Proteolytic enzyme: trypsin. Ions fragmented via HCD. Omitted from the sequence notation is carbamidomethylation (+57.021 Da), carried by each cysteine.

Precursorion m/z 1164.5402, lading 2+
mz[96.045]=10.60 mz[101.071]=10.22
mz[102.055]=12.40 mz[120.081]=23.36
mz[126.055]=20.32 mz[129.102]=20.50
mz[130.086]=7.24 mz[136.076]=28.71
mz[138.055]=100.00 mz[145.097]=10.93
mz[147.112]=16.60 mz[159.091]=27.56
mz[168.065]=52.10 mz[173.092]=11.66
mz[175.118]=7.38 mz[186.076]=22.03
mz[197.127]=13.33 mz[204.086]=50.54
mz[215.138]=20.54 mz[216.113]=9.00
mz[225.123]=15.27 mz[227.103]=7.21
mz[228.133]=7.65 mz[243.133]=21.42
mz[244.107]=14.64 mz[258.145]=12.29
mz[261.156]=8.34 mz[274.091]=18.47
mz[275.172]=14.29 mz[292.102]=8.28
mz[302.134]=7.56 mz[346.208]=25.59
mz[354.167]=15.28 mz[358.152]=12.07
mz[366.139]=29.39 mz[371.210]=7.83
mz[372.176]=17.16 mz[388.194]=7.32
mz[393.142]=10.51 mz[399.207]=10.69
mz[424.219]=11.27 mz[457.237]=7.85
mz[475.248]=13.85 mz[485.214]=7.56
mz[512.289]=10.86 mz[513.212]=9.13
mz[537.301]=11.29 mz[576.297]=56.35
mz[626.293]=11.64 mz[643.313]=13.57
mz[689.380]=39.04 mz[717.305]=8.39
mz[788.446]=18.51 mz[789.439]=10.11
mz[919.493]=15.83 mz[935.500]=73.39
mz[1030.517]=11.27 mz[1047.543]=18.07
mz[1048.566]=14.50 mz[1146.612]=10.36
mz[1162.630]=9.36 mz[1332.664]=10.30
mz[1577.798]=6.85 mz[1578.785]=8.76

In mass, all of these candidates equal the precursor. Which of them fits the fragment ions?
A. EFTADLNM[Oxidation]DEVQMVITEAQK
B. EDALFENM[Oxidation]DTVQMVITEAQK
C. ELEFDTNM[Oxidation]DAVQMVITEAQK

C.

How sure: almost certain, 99%
Annotation: 101.071 Q immonium, 102.055 a1, 120.081 F immonium, 129.102 y1-H2O, 130.086 y1-NH3, 147.112 y1, 215.138 a2, 225.123 b2-H2O, 243.133 b2, 258.145 y2-NH3, 275.172 y2, 302.134 int(TEA), 346.208 y3, 354.167 b3-H2O, 372.176 b3, 457.237 y4-H2O, 475.248 y4, 576.297 y5, 689.380 y6, 717.305 b6-H2O, 788.446 y7, 919.493 y8, 1030.517 y9-NH3, 1047.543 y9, 1146.612 y10, 1332.664 y12